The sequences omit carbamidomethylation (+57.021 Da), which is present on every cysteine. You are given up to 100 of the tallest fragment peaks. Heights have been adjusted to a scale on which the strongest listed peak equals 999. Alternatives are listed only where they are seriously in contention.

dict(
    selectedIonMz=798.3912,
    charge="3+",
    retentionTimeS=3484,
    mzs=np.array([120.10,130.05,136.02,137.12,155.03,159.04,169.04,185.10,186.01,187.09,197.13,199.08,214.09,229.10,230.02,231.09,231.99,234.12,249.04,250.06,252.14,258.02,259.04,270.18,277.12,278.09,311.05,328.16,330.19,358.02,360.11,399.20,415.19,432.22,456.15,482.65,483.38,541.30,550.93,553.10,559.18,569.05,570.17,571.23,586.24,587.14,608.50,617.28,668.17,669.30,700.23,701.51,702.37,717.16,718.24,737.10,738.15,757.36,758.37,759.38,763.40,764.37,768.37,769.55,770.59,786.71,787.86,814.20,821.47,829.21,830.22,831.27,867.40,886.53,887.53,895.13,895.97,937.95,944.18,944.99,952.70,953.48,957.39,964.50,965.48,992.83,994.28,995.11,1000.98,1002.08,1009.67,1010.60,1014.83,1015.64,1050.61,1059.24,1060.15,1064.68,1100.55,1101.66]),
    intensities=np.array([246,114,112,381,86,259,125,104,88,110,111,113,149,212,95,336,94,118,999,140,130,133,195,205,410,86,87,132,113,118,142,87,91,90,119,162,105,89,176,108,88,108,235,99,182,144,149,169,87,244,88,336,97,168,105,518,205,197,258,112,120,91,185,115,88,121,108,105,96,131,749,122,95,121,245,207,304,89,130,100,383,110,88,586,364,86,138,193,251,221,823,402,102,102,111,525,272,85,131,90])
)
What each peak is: y1 at 155.03 | y2 at 270.18 | y3 at 399.20 | y4 at 456.15 | y5 at 570.17 | y6 at 669.30 | y7 at 768.37 | y8 at 867.40 | y9 at 964.50 | y10 at 1100.55 | y10++ at 550.93 | y11++ at 608.50 | y12++ at 701.51 | y13++ at 737.10 | y14++ at 830.22 | y16++ at 952.70 | y17++ at 1009.67 | y18++ at 1059.24 | b2 at 277.12 | y1-H2O at 137.12 | y2-H2O at 252.14 | b2-H2O at 259.04 | b5-H2O at 586.24 | a2 at 249.04 | F immonium at 120.10 | W immonium at 159.04 | y5 13C at 571.23 | y7 13C at 769.55 | y9 13C at 965.48 | y10 13C at 1101.66
Proposed sequence: EFVNNMWAWDK[+8.0142]PVVVNGEDK[+8.0142] - 99%
Modified residues: a heavy SILAC label on K11 and a heavy SILAC label on K20
Molecular formula: C96[13C]12H157N23[15N]4O32S
Precursor error: +1.0 ppm
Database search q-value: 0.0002
Protein match: Elongation factor 1-gamma 2 (TEF4, P36008)
Residues: 384-403
Organism: Saccharomyces cerevisiae
Neutral mass: 2392.152 Da
Residues the ladder does not order: E1-F2, N5-M6

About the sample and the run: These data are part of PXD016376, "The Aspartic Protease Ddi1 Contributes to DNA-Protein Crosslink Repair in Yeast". The material is from Saccharomyces cerevisiae. Sample details: material: chromatin fraction. The peptides result from digestion with trypsin. Setup: Orbitrap Fusion, HCD. Fragment m/z values are accurate only to about 0.5.